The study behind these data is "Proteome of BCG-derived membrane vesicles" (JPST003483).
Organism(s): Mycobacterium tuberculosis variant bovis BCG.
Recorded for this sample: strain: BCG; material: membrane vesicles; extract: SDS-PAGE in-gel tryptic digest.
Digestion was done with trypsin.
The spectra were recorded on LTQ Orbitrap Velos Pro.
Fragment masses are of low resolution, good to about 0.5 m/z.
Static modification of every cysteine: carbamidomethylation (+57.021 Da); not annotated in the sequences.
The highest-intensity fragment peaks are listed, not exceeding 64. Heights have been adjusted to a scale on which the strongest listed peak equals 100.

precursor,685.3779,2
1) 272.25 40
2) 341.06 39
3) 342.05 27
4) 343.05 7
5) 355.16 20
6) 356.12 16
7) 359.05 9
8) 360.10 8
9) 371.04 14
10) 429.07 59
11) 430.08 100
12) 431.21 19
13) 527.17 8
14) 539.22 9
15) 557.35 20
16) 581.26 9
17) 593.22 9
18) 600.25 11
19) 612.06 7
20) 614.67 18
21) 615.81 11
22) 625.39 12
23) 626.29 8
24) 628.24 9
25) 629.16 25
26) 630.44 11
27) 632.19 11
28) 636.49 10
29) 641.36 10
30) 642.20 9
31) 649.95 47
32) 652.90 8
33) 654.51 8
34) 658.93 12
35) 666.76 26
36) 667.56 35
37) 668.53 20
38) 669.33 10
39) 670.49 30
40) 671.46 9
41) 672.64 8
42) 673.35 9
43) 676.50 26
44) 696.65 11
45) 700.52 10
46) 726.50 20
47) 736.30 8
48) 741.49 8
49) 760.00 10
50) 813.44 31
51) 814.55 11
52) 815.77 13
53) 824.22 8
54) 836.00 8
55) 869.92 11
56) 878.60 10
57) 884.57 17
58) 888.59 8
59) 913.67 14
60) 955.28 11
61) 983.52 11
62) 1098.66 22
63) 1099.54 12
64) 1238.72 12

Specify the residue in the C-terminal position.
Arginine (R).

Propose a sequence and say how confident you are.
PAAELFAIVADPR
Estimated probability: 0.99

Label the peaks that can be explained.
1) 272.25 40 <y(2)>
2) 341.06 39 <?>
3) 342.05 27 <?>
4) 343.05 7 <?>
5) 355.16 20 <?>
6) 356.12 16 <?>
7) 359.05 9 <?>
8) 360.10 8 <?>
9) 371.04 14 <?>
10) 429.07 59 <?>
11) 430.08 100 <?>
12) 431.21 19 <?>
13) 527.17 8 <?>
14) 539.22 9 <?>
15) 557.35 20 <y(5)>
16) 581.26 9 <?>
17) 593.22 9 <?>
18) 600.25 11 <?>
19) 612.06 7 <?>
20) 614.67 18 <?>
21) 615.81 11 <?>
22) 625.39 12 <?>
23) 626.29 8 <?>
24) 628.24 9 <?>
25) 629.16 25 <?>
26) 630.44 11 <?>
27) 632.19 11 <?>
28) 636.49 10 <?>
29) 641.36 10 <?>
30) 642.20 9 <?>
31) 649.95 47 <?>
32) 652.90 8 <?>
33) 654.51 8 <?>
34) 658.93 12 <?>
35) 666.76 26 <?>
36) 667.56 35 <?>
37) 668.53 20 <?>
38) 669.33 10 <?>
39) 670.49 30 <y(6)>
40) 671.46 9 <y(6) isotope>
41) 672.64 8 <?>
42) 673.35 9 <?>
43) 676.50 26 <precursor-H2O++>
44) 696.65 11 <?>
45) 700.52 10 <b(7)>
46) 726.50 20 <?>
47) 736.30 8 <?>
48) 741.49 8 <y(7)>
49) 760.00 10 <?>
50) 813.44 31 <b(8)>
51) 814.55 11 <b(8) isotope>
52) 815.77 13 <?>
53) 824.22 8 <?>
54) 836.00 8 <?>
55) 869.92 11 <?>
56) 878.60 10 <?>
57) 884.57 17 <a(9)>
58) 888.59 8 <y(8)>
59) 913.67 14 <?>
60) 955.28 11 <?>
61) 983.52 11 <b(10)>
62) 1098.66 22 <b(11)>
63) 1099.54 12 <b(11) isotope>
64) 1238.72 12 <?>